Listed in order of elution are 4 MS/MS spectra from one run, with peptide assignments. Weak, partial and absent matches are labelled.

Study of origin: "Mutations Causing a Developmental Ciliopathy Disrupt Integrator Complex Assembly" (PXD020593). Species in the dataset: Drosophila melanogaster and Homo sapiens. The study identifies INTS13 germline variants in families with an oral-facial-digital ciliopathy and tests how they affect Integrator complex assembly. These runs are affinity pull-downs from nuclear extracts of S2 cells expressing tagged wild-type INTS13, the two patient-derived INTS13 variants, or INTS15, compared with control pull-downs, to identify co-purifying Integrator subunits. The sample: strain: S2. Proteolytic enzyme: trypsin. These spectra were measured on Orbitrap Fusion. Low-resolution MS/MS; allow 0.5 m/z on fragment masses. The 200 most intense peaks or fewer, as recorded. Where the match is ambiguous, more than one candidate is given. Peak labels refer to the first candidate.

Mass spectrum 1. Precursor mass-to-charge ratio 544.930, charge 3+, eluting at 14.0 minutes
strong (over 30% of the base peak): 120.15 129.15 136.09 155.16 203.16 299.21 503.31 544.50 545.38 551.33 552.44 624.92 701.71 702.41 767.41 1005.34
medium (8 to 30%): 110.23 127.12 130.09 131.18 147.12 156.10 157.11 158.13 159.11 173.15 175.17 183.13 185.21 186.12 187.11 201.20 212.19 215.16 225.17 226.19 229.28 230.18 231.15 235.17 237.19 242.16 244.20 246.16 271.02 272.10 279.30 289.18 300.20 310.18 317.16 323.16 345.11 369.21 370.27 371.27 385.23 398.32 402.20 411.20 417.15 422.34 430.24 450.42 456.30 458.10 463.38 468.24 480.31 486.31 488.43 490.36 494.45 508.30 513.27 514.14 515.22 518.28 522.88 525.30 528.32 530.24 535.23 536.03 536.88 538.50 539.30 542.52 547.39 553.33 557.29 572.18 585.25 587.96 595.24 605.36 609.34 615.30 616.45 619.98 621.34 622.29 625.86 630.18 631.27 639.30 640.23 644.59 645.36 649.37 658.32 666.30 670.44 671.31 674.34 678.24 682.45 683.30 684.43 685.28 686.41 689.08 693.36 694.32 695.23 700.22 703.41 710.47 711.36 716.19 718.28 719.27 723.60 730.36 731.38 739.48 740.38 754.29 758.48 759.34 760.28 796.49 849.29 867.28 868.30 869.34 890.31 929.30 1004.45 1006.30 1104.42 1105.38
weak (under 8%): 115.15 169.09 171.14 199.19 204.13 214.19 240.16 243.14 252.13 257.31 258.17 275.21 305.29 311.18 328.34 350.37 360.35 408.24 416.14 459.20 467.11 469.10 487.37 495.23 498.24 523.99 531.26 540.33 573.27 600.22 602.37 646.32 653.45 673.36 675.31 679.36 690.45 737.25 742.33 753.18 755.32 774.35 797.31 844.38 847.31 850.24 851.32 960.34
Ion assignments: y1 +K = 147.12; y2 +Y = 310.18; y3 +T = 411.20; y4 +N = 525.30; y5 +N = 639.30; y6 +N(+0.98) = 754.29; y7 +N = 868.30; y8 +H = 1005.34; y8^2 = 503.31; y9 +V = 1104.42; y10^2 +I = 609.34; y12^2 +NA = 701.71; y13^2 +M = 767.41; b2 +VM = 231.15; b3 +N = 345.11; b4 +A = 416.14; y1-H2O = 129.15; a2 = 203.16; imm Y = 136.09; y6 iso1 = 755.32; y7 iso1 = 869.34; y8 iso1 = 1006.30; y9 iso1 = 1105.38
ID: VMNAIVHNN(+0.98)NNTYK
Confidence: 50%
Other candidates: VMNAIVHNNN(+0.98)NTYK (prob. 40%); VMNAIVHN(+0.98)NNNTYK (prob. 5%)
The site of the modification is ambiguous.

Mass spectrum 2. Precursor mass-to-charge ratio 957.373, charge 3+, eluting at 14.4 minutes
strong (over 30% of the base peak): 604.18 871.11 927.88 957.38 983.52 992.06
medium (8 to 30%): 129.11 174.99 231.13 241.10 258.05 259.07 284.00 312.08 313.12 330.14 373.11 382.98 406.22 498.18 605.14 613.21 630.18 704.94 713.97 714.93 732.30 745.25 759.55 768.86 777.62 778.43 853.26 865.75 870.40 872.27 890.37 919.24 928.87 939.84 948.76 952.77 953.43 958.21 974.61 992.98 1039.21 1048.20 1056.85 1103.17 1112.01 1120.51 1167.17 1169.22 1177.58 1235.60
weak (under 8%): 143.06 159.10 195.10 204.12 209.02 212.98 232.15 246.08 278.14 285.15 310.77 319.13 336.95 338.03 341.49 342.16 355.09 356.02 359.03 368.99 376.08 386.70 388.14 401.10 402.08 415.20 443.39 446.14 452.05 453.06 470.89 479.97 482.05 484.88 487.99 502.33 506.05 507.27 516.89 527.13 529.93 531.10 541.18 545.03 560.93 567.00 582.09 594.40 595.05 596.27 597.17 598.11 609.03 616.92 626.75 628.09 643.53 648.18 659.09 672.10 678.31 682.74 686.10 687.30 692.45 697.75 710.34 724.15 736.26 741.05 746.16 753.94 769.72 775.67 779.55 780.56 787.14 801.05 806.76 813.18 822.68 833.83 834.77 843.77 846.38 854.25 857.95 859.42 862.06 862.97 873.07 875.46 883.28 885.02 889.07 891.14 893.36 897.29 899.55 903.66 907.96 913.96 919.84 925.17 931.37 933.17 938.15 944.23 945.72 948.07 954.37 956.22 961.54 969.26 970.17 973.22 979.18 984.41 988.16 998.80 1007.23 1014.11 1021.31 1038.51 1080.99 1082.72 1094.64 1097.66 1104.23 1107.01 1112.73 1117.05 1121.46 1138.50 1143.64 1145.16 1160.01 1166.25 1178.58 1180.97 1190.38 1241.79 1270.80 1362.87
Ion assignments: nothing assigned
ID: unknown

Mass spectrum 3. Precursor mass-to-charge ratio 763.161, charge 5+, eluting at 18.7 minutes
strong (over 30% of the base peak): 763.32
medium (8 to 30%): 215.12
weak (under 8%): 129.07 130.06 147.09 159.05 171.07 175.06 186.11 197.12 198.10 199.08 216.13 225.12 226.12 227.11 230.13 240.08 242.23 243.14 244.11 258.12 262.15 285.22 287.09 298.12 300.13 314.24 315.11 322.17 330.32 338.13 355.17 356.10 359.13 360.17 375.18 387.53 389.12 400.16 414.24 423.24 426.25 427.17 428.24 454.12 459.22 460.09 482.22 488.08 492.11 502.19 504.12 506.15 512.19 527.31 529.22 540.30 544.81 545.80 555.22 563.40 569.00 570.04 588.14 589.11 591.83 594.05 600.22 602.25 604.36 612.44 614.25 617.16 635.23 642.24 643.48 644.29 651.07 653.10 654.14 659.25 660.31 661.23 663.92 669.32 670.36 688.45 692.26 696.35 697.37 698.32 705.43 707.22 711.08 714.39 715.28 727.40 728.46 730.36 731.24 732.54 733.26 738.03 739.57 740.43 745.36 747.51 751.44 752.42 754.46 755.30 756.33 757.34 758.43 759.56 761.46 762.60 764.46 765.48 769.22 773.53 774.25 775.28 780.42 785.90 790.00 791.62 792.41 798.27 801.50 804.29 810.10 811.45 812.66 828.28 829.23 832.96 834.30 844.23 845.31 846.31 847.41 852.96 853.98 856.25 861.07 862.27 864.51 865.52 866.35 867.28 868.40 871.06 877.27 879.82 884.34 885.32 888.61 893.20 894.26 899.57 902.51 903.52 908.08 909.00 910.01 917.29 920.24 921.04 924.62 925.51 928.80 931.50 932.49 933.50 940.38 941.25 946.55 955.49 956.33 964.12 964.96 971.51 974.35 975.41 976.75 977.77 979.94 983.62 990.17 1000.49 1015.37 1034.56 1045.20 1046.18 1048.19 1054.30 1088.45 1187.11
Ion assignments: y1 +R = 175.06; y2 +F = 322.17; y3 +H = 459.22; y4 +E = 588.14; y5 +A = 659.25; y6 +D = 774.25; y7 +A = 845.31; y8 +E = 974.35; y9 +N = 1088.45; y15^2 = 852.96; y20^2 = 1187.11; y25^3 = 976.75; b2 +EI = 243.14; b3 +I = 356.10; b8 = 884.34; b16^2 = 925.51; b3-H2O = 338.13; a2 = 215.12; imm W = 159.05; y5 iso1 = 660.31; y6 iso1 = 775.28; y7 iso1 = 846.31; b8 iso1 = 885.32; y8 iso1 = 975.41
ID: EIIEGKVDPAEEKPQWKEPESSTDNEADAEHFR selected as M+1
Confidence: 99%
Monoisotopic mass: 3809.7657 Da; Intensity explained: 16%

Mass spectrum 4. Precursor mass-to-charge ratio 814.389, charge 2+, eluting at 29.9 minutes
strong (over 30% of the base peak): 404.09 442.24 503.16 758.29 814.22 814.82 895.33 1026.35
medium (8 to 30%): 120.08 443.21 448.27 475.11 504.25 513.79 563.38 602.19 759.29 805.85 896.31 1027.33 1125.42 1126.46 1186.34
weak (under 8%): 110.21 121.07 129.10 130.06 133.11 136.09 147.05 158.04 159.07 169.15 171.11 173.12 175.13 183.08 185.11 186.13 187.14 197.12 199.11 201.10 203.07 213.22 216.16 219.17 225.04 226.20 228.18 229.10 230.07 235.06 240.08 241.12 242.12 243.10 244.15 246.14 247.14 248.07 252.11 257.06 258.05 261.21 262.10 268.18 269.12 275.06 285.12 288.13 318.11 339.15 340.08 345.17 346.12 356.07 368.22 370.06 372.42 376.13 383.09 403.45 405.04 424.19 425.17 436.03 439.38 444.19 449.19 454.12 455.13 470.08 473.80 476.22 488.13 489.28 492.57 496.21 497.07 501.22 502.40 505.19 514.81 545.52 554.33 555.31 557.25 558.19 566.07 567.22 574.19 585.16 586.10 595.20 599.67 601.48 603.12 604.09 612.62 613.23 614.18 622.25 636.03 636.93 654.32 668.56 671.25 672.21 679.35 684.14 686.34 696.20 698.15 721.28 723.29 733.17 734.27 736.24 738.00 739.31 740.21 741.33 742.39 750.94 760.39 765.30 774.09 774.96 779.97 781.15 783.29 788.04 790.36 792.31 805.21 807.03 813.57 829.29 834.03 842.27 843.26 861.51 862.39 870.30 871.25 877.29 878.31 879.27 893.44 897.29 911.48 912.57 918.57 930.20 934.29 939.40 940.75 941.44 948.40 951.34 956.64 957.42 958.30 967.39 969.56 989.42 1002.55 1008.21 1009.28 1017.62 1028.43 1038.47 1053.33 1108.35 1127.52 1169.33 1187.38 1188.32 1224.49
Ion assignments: y1 +R = 175.13; y2 +A = 246.14; y4 +PV = 442.24; y5 +D = 557.25; y6 +N = 671.25; y7 +S = 758.29; y8 +H = 895.33; y8^2 = 448.27; y9 +M = 1026.35; y9^2 = 513.79; y10 +V = 1125.42; y10^2 = 563.38; y12^2 +FV = 686.34; b3 +C(+39.99)IF = 404.09; b4 +V = 503.16; b5 +V = 602.19; b6 +M = 733.17; b7 +H = 870.30; b10 +SND = 1186.34; y4-NH3 = 425.17; y7-NH3 = 741.33; y8-H2O = 877.29; y8-NH3 = 878.31; a3 = 376.13; a4 = 475.11; a7 = 842.27; imm F = 120.08; b3 iso1 = 405.04; y4 iso1 = 443.21; b4 iso1 = 504.25; y5 iso1 = 558.19; b5 iso1 = 603.12; y6 iso1 = 672.21; b6 iso1 = 734.27; y7 iso1 = 759.29; b7 iso1 = 871.25; y8-NH3 iso1 = 879.27; y8 iso1 = 896.31; y9 iso1 = 1027.33; y10 iso1 = 1126.46; b10 iso1 = 1187.38
ID: C(+39.99)IFVVMHSNDPVAR
Confidence: 75%
Other candidates: none of these (prob. 25%)